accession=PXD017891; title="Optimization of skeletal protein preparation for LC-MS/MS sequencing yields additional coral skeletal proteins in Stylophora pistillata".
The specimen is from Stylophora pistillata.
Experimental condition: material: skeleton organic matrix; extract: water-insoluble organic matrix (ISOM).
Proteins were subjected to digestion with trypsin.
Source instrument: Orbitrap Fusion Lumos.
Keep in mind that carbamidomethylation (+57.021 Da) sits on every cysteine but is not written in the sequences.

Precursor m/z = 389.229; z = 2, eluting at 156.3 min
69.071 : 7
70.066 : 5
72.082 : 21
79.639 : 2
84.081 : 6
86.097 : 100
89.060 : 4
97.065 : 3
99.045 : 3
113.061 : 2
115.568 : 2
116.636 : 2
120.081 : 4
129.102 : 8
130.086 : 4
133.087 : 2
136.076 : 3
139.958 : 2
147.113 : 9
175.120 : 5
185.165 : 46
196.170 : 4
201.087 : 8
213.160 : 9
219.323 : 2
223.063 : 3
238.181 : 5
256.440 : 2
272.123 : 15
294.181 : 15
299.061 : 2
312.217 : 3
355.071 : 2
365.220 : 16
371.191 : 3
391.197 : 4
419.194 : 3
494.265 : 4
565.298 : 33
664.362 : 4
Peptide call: IVAEAFK (prob. 0.98)
Modified residues: none
Chemical formula: C37H60N8O10
Explained intensity: 82%
Cleavages seen: 6 of 6
Source protein: Collagenase 3 (MMP13, A0A2B4SM34)
Location: 134-140
Species: Stylophora pistillata
Neutral mass: 776.443 Da
Residues the ladder does not order: none
Assigned peaks: imm. L/I = 86.10, a2 = 185.17, y5 = 565.30, imm. V = 72.08, y3 = 365.22, y2 = 294.18, int AEA = 272.12, b2 = 213.16, y1 = 147.11, y1-H2O = 129.10, int AE = 201.09, imm. K-NH3 = 84.08, y1-NH3 = 130.09, y6 = 664.36, imm. F = 120.08, y4 = 494.27, int VAEA = 371.19, int AEAF = 419.19